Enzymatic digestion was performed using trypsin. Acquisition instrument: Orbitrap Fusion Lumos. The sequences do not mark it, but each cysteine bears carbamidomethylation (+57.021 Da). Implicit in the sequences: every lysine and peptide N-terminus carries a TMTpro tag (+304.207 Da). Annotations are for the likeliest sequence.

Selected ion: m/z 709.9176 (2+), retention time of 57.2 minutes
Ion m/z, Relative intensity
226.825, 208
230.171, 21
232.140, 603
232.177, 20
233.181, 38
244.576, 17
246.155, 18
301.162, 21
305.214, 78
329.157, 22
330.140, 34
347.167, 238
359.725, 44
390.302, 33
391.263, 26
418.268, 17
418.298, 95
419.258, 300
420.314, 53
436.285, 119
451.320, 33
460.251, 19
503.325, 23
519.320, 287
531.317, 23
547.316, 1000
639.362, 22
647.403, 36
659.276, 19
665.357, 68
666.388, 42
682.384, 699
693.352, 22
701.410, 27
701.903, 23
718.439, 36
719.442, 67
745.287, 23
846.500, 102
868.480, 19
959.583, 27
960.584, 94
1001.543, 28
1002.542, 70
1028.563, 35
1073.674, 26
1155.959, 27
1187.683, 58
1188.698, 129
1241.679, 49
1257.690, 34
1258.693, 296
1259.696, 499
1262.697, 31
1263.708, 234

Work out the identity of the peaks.
232.140	y2
305.214	intact tag
329.157	y3-H2O
330.140	y3-NH3
347.167	y3
390.302	a1
418.298	b1
460.251	y4
647.403	b3
701.410	precursor-NH3^2+
718.439	b4
846.500	b5
959.583	b6
1001.543	y9
1187.683	b8

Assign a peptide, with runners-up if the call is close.
LTQAQLIN(+0.98)GR (0.99)

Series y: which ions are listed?
y2, y3, y4 and y9.

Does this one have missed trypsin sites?
No, none.

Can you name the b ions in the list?
b1, b3, b4, b5, b6 and b8.

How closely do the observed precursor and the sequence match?
Theoretical m/z 709.9180; mass error -0.5 ppm.